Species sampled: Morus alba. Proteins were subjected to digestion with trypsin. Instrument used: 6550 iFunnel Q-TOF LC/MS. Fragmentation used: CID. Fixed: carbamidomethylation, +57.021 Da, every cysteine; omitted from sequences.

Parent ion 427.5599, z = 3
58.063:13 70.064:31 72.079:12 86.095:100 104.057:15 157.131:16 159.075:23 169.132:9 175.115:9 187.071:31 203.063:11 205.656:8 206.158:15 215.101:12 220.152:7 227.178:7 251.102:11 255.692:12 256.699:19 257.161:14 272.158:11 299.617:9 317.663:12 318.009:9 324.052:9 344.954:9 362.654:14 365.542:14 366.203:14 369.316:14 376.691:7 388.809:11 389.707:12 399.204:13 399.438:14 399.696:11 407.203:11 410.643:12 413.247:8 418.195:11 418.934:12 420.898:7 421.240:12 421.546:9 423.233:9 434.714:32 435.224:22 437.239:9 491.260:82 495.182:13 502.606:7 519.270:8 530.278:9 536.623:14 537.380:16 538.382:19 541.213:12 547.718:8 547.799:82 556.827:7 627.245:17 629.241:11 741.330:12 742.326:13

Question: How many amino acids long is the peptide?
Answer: Its length is 11 residues.

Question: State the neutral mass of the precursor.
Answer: 1279.658 Da, from (m/z − 1.00728) × 3.

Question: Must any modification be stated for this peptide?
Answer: Nope.

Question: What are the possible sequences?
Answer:
1) DALLAYDSTRR, near certain

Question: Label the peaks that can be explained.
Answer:
mz,ion
317.663,y5^2
399.204,y6^2 +Y
434.714,y7^2 +A
491.260,y8^2 +L
547.799,y9^2 +L
187.071,b2 +DA
413.247,b4 +LL
159.075,a2
272.158,a3
421.546,parent-H2O^3
86.095,imm. L/I